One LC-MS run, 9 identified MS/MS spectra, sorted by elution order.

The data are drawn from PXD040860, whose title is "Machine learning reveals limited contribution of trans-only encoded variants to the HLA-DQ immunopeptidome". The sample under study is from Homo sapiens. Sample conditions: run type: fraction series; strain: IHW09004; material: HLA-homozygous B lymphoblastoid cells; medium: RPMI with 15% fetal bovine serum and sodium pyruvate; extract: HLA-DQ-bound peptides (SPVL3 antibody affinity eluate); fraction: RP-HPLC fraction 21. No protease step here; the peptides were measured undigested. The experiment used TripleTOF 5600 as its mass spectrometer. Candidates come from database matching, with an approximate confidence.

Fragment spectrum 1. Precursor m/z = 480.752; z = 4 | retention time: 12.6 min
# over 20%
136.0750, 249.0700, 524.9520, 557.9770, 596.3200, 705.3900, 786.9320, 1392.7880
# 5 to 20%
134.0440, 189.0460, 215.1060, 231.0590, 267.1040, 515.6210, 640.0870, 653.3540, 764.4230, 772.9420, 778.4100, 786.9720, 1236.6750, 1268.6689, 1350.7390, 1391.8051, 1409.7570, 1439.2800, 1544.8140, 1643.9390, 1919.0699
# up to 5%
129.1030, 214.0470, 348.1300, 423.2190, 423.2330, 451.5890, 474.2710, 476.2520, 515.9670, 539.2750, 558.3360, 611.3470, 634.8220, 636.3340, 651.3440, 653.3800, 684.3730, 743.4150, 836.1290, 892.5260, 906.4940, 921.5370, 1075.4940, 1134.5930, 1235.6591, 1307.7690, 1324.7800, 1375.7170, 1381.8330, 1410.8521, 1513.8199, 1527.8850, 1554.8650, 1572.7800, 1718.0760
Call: RPGRGEPRFISVGYVDD
Match probability: 90%
Intensity explained: 65%
Cleavages seen: 7 of 16
Fragment assignments: y1+ at 134.0440, immonium Y at 136.0750, y2-H2O+ at 231.0590, y2+ at 249.0700, b12+++ at 451.5890, parent-H2O++++ at 476.2520, b14+++ at 524.9520, b15+++ at 557.9770, b16+++ at 596.3200, b6+ at 653.3540, b13++ at 705.3900, b14-NH3++ at 778.4100, b14++ at 786.9320, b8+ at 906.4940, b11-H2O+ at 1235.6591, b11-NH3+ at 1236.6750, b13+ at 1409.7570

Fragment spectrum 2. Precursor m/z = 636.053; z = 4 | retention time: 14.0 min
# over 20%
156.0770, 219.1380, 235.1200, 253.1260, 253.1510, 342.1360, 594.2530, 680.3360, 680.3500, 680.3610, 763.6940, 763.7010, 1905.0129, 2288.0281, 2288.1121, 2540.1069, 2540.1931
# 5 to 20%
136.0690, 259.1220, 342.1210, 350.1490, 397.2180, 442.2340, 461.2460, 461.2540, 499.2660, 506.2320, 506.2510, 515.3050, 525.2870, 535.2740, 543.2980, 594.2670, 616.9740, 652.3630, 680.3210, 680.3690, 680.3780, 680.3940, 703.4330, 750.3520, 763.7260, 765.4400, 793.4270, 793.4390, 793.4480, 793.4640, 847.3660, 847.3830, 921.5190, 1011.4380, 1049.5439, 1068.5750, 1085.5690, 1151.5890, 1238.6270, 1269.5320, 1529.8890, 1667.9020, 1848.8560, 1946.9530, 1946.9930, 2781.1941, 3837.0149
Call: GREVTHIQFTSWPDHGVPEDPH
Match probability: 99%
Intensity explained: 39%
Cleavages seen: 11 of 21
Protein: Receptor-type tyrosine-protein phosphatase C (PTPRC, P08575)
Position in protein: 808-829
Protein's organism: Homo sapiens
Fragment assignments: y1+ at 156.0770, y2-H2O+ at 235.1200, y2+ at 253.1260, y3-H2O+ at 350.1490, b7++ at 397.2180, b4+ at 442.2340, b8++ at 461.2460, b5-H2O+ at 525.2870, b5+ at 543.2980, y5+ at 594.2530, b16+++ at 616.9740, b6+ at 680.3500, y7+ at 750.3520, b20+++ at 763.6940, a7+ at 765.4400, b7+ at 793.4270, b9+ at 1068.5750, b10-H2O+ at 1151.5890, b11-H2O+ at 1238.6270, b16+ at 1848.8560

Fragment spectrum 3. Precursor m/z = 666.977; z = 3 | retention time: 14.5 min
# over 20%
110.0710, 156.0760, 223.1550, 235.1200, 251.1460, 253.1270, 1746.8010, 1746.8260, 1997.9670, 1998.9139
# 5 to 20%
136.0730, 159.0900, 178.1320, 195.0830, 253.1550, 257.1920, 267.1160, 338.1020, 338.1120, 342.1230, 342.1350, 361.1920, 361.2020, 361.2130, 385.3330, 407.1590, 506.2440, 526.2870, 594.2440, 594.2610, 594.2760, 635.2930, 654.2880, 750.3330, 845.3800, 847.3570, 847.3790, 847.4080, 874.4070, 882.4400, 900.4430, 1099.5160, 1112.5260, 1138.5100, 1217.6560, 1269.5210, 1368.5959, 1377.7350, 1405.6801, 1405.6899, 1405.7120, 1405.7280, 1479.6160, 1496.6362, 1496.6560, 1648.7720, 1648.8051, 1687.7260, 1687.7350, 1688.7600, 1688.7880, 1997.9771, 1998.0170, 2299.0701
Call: HIQFTSWPDHGVPEDPH
Match probability: 99%
Intensity explained: 51%
Cleavages seen: 8 of 16
Protein: Receptor-type tyrosine-protein phosphatase C (PTPRC, P08575)
Position in protein: 813-829
Protein's organism: Homo sapiens
Fragment assignments: immonium H at 110.0710, y1+ at 156.0760, immonium W at 159.0900, a2+ at 223.1550, y2-H2O+ at 235.1200, b2+ at 251.1460, y2+ at 253.1270, b3-H2O+ at 361.2020, b4+ at 526.2870, y5+ at 594.2440, y7+ at 750.3330, b7-H2O+ at 882.4400, b7+ at 900.4430, b9+ at 1112.5260, b12+ at 1405.6801, b15+ at 1746.8010, parent+ at 1998.9139

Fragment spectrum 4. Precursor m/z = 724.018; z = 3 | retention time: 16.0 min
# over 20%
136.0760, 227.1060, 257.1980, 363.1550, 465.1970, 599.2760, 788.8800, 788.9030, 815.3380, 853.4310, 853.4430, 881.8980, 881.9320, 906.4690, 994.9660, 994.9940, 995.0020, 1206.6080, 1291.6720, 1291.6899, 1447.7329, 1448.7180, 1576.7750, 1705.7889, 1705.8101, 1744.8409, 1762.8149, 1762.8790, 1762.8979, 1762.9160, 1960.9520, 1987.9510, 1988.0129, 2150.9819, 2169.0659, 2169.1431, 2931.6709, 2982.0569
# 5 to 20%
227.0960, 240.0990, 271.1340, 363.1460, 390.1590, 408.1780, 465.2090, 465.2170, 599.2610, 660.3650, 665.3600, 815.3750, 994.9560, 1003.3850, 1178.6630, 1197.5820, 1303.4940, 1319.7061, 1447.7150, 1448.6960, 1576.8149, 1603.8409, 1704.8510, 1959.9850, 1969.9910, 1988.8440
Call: SPREEPRAPWIEQEGPEY
Match probability: 90%
Intensity explained: 36%
Cleavages seen: 8 of 17
Protein: HLA class I histocompatibility antigen, B alpha chain (HLA-B, P01889)
Position in protein: 66-83
Protein's organism: Homo sapiens
Fragment assignments: immonium Y at 136.0760, b4-NH3++ at 227.1060, y3-H2O+ at 390.1590, y3+ at 408.1780, y4+ at 465.1970, b5+ at 599.2760, b13++ at 788.9030, b14++ at 853.4310, b15++ at 881.9320, b17++ at 994.9660, b10+ at 1206.6080, a11+ at 1291.6899, b11+ at 1319.7061, b12+ at 1448.7180, b13+ at 1576.7750, b14+ at 1705.8101, b15-H2O+ at 1744.8409, b15+ at 1762.8790

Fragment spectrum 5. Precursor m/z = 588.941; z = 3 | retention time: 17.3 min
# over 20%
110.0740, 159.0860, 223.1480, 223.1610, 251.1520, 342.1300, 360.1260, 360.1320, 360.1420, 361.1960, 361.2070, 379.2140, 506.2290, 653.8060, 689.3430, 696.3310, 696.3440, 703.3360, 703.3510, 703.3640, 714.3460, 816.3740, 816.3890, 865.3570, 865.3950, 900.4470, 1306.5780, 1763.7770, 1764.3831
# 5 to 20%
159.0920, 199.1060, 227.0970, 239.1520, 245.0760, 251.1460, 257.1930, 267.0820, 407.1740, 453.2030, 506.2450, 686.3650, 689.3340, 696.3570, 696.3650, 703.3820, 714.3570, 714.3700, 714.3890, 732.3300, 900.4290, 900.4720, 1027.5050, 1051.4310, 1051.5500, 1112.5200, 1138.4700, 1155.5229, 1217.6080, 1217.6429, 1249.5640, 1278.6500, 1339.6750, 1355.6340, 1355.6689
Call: HIQFTSWPDHGVPED
Match probability: 99%
Intensity explained: 40%
Cleavages seen: 10 of 14
Protein: Receptor-type tyrosine-protein phosphatase C (PTPRC, P08575)
Position in protein: 813-827
Protein's organism: Homo sapiens
Fragment assignments: immonium H at 110.0740, immonium W at 159.0920, y2-H2O+ at 245.0760, b2+ at 251.1520, y3-H2O+ at 342.1300, y3+ at 360.1420, b3-H2O+ at 361.1960, b3+ at 379.2140, b11++ at 653.8060, a6+ at 686.3650, b6-H2O+ at 696.3440, b12++ at 703.3360, b6+ at 714.3570, b14++ at 816.3890, y8+ at 865.3570, b7+ at 900.4290, y9+ at 1051.4310, b9+ at 1112.5200, y10+ at 1138.4700, b10+ at 1249.5640, b11+ at 1306.5780

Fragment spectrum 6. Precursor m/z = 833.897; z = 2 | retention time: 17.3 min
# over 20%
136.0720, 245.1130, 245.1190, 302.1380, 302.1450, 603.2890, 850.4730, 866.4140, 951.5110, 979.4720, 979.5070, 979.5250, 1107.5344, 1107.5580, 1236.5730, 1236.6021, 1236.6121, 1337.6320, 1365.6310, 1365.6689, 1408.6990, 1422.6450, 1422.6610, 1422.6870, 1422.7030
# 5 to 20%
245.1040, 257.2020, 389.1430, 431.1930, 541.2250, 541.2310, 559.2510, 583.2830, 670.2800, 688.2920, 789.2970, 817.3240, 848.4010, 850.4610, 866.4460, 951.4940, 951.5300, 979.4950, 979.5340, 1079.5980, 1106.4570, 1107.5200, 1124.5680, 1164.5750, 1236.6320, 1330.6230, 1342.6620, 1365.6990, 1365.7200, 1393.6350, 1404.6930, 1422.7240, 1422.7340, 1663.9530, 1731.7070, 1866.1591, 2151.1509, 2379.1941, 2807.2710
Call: EEPRAPWIEQEGPE
Match probability: 99%
Intensity explained: 26%
Cleavages seen: 7 of 13
Protein: HLA class I histocompatibility antigen, B alpha chain (HLA-B, P01889)
Position in protein: 69-82
Protein's organism: Homo sapiens
Fragment assignments: y2+ at 245.1130, y3+ at 302.1380, y5-H2O+ at 541.2250, b5+ at 583.2830, y6-H2O+ at 670.2800, b7-H2O+ at 848.4010, b7+ at 866.4140, b8+ at 979.4950, b10+ at 1236.6021, b11+ at 1365.6310, y12+ at 1408.6990, b12+ at 1422.6610

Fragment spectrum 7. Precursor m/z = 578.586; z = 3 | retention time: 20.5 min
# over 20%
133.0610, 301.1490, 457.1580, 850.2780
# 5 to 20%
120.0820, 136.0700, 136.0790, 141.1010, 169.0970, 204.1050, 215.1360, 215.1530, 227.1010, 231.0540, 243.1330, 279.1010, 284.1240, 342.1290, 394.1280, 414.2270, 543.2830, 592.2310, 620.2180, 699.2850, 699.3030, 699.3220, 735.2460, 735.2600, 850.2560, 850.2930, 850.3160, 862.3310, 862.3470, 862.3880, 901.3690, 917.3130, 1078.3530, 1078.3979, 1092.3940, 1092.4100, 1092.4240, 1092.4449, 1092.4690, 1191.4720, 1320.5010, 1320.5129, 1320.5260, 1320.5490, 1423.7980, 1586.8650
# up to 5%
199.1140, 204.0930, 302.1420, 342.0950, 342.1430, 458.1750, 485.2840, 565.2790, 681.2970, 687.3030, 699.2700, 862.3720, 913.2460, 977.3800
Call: IEPEDDYDDVEIPAN
Match probability: 99%
Intensity explained: 47%
Cleavages seen: 9 of 14
Protein: SLP adapter and CSK-interacting membrane protein (SCIMP, Q6UWF3)
Position in protein: 125-139
Protein's organism: Homo sapiens
Fragment assignments: y1+ at 133.0610, a2+ at 215.1360, b2+ at 243.1330, y3-NH3+ at 284.1240, y3+ at 301.1490, internal PED at 342.1290, internal DDY at 394.1280, y4+ at 414.2270, internal PEDD at 457.1580, y5+ at 543.2830, internal PEDDY at 620.2180, b6+ at 699.2850, internal PEDDYD at 735.2460, b7+ at 862.3470, b8+ at 977.3800, b9+ at 1092.3940, b10+ at 1191.4720, b11+ at 1320.5129

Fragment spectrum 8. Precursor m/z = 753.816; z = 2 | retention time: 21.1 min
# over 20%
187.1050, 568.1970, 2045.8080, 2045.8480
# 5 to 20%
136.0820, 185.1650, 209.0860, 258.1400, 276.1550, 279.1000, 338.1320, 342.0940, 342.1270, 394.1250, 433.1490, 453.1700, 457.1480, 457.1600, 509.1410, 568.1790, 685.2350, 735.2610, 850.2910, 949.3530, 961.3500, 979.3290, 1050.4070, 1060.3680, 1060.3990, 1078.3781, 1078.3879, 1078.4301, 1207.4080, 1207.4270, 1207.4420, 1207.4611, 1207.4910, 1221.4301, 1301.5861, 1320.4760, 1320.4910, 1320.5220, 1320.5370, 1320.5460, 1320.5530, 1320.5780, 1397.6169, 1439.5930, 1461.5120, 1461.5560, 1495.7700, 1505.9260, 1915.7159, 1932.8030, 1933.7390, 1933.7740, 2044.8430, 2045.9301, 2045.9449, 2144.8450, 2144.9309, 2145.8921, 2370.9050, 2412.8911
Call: EPEDDYDDVEIPA
Match probability: 90%
Intensity explained: 32%
Cleavages seen: 4 of 12
Protein: SLP adapter and CSK-interacting membrane protein (SCIMP, Q6UWF3)
Position in protein: 126-138
Protein's organism: Homo sapiens
Fragment assignments: y2+ at 187.1050, b3-H2O+ at 338.1320, internal DDY at 394.1250, b4-H2O+ at 453.1700, internal PEDD at 457.1600, b5-H2O+ at 568.1970, b8+ at 979.3290, b9-H2O+ at 1060.3680, b9+ at 1078.3879, b10+ at 1207.4270, b11+ at 1320.5220

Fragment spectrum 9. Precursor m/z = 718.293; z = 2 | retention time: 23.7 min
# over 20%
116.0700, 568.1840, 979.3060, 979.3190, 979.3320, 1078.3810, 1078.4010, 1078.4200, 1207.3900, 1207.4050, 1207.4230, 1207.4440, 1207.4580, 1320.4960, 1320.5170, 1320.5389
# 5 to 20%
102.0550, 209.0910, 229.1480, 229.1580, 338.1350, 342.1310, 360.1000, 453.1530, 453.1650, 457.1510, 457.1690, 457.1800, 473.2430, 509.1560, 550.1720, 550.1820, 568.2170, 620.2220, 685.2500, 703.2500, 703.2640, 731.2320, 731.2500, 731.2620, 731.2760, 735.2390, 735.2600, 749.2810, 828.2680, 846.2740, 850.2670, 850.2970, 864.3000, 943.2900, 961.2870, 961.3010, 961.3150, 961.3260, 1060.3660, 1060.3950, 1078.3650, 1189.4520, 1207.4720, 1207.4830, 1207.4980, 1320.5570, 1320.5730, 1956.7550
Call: EPEDDYDDVEIP
Match probability: 90%
Intensity explained: 38%
Cleavages seen: 5 of 11
Protein: SLP adapter and CSK-interacting membrane protein (SCIMP, Q6UWF3)
Position in protein: 126-137
Protein's organism: Homo sapiens
Fragment assignments: a1+ at 102.0550, y1+ at 116.0700, b2-H2O+ at 209.0910, y2+ at 229.1580, b3-H2O+ at 338.1350, internal PED at 342.1310, b4-H2O+ at 453.1650, internal DDYD at 509.1560, b5-H2O+ at 568.1840, internal PEDDY at 620.2220, b6-H2O+ at 731.2500, b7-H2O+ at 846.2740, b7+ at 864.3000, b8-H2O+ at 961.3010, b8+ at 979.3190, b9-H2O+ at 1060.3660, b9+ at 1078.3810, b10+ at 1207.4230, b11+ at 1320.5170